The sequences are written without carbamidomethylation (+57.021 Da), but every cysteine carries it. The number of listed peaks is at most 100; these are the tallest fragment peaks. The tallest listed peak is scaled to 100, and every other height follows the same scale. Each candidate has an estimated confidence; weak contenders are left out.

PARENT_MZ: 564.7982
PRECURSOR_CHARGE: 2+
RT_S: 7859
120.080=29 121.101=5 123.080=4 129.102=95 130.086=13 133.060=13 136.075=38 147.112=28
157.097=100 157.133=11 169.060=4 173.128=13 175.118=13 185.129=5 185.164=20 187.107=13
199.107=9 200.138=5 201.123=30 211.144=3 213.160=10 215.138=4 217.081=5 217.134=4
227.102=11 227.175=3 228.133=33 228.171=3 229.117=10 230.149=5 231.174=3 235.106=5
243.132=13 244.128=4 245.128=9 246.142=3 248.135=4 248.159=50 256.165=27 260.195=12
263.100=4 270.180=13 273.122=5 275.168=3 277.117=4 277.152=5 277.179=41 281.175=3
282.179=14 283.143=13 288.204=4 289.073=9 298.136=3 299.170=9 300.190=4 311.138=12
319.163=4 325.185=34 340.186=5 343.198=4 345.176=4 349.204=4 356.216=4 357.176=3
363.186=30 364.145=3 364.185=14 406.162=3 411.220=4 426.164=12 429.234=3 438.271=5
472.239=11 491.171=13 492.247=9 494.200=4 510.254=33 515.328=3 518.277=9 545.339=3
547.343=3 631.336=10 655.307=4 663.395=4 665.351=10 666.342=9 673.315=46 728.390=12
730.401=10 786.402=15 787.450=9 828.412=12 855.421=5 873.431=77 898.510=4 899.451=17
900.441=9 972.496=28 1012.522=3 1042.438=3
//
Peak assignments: y1 = 147.112; y2 = 248.159; y3 = 363.186; y4 = 510.254; y5 = 673.315; y6 = 786.402; y7 = 873.431; y8 = 972.496; b1 = 157.097; b2 = 256.165; b3 = 343.198; y1-17 = 130.086; y2-18 = 230.149; y3-18 = 345.176; y4-18 = 492.247; y5-18 = 655.307; y7-18 = 855.421; b3-18 = 325.185; b4-18 = 438.271; a1 = 129.102; a2 = 228.171; int SL-28 = 173.128; int VS = 187.107; int SL = 201.123; int DT = 217.081; int FD-28 = 235.106; int FD = 263.100; int LY = 277.152; int VSL-18 = 282.179; int YF-28 = 283.143; int VSL = 300.190; int YF = 311.138; int SLY = 364.185; int YFD = 426.164; imm(F) = 120.080; imm(Y) = 136.075
Top candidate: (+43.01)-LVSLYFDTK [firm]
Modified residues: carbamylation on the N-terminus; Elemental formula: C53H81N11O16; Error: -3.9 ppm; Intensity explained: 62%; Bond coverage: 8 of 8; From protein: 26S proteasome non-ATPase regulatory subunit 11 (PSMD11, O00231); Residues: 133-141; Taxon: Homo sapiens; Neutral mass: 1127.582 Da; Order taken from the database: none

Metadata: The origin of the sample is Homo sapiens. Experimental condition: run type: fraction series; strain: HEK293; material: cells; dose: 1 mg peptide; fraction: 01. The digest was prepared with trypsin. Note that fragmentation was by HCD.